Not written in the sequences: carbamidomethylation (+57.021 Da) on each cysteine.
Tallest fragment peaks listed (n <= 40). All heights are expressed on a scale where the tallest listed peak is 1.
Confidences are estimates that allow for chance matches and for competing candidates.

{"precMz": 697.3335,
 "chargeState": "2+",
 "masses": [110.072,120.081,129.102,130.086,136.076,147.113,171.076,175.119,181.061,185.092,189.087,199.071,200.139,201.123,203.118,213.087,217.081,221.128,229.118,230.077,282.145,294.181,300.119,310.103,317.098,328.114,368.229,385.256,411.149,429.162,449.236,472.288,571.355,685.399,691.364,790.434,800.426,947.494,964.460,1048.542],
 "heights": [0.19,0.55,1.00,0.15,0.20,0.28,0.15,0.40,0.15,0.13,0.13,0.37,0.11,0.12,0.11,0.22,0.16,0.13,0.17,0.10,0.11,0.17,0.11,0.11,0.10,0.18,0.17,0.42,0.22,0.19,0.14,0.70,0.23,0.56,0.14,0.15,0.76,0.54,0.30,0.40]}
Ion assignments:
y1 175.119
y3 385.256
y4 472.288
y5 571.355
y6 685.399
y7 800.426
y8 947.494
y9 1048.542
b2 217.081
y3-NH3 368.229
b2-H2O 199.071
b3-H2O 328.114
b4-H2O 429.162
a2 189.087
SP internal 185.092
DN internal 230.077
imm F 120.081
Top hit: ESETFDNVSPLR [near certain, 99%]
Mods: none; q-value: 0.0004; Stretches of unproven order: E1-S2, P10-L11

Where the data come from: Species in the dataset: Spodoptera frugiperda and Trichoplusia ni. Recorded for this sample: strain: Sf21; material: cells; extract: tryptic peptides, high pH reversed-phase prefractionated; method: MaxQuant Andromeda peak list, HCD FTMS. The digest was prepared with trypsin. Multiply charged fragments may be listed at their singly charged m/z, since the data were charge-deconvoluted.